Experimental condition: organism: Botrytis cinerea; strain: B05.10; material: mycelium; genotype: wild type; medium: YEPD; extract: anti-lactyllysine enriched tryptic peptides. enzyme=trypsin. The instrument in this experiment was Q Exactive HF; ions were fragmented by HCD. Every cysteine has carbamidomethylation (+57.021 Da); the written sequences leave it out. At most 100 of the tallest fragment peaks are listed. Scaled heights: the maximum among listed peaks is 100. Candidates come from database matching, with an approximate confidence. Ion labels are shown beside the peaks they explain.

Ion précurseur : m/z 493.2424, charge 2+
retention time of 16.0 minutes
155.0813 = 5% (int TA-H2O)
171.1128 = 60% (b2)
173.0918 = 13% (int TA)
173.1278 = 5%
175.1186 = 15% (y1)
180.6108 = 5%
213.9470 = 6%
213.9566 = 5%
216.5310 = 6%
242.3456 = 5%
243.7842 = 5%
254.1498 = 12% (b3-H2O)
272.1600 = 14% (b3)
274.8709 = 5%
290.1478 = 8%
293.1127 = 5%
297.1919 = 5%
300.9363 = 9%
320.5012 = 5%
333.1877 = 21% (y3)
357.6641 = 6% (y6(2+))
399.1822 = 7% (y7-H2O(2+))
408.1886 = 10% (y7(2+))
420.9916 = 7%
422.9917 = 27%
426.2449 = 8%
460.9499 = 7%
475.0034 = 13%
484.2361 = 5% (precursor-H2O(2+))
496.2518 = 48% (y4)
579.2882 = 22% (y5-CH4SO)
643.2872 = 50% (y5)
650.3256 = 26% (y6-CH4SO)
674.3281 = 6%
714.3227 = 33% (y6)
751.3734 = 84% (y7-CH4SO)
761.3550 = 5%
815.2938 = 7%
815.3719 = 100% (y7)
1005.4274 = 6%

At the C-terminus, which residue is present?
Arginine, symbol R.

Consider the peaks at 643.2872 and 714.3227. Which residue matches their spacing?
The interval measures 71.0355 and matches alanine (A), residue mass 71.0371.

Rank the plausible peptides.
  AVTAM[Oxidation]YSAR, probability 0.99

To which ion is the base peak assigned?
m/z 815.3719 is identified as y7, representing the last 7 residues (TAMYSAR), charge 1+.

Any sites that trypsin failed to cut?
None present.

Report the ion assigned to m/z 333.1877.
m/z 333.1877, ion y3, the last 3 residues (SAR), charge 1+.

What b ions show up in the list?
b2 and b3.